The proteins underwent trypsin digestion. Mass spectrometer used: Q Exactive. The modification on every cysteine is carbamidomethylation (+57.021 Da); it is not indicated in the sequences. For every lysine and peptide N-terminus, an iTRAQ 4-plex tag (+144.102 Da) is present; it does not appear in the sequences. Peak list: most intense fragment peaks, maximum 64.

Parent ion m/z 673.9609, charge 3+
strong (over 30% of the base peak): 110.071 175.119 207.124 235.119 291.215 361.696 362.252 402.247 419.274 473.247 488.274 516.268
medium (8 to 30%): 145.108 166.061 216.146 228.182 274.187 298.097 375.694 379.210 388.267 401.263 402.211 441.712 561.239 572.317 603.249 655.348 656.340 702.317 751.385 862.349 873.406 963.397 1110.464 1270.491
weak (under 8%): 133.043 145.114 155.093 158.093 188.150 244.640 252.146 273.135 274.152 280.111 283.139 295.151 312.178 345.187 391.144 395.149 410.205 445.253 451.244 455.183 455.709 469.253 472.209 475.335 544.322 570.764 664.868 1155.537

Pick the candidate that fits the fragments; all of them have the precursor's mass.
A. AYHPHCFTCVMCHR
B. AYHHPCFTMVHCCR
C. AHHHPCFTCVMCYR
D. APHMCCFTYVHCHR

The answer is AYHPHCFTCVMCHR, option A. Count of matched b and y ions: 14 for A, 10 for B, 2 for C and 4 for D.

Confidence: almost certain, 99%
Peak assignments:
110.07 imm H
175.12 y1
488.27 a3
516.27 b3
145.11 whole tag
379.21 b2
1270.49 y9
963.40 y7
1110.46 y8
862.35 y6
216.15 b1
603.25 y4
375.69 b5++
702.32 y5
472.21 y3
455.71 b6++
391.14 internal CVM
395.15 internal PHC
312.18 y2
188.15 a1
295.15 y2-NH3
133.04 imm C(cam)
158.09 y1-NH3
570.76 b8-H2O++
455.18 y3-NH3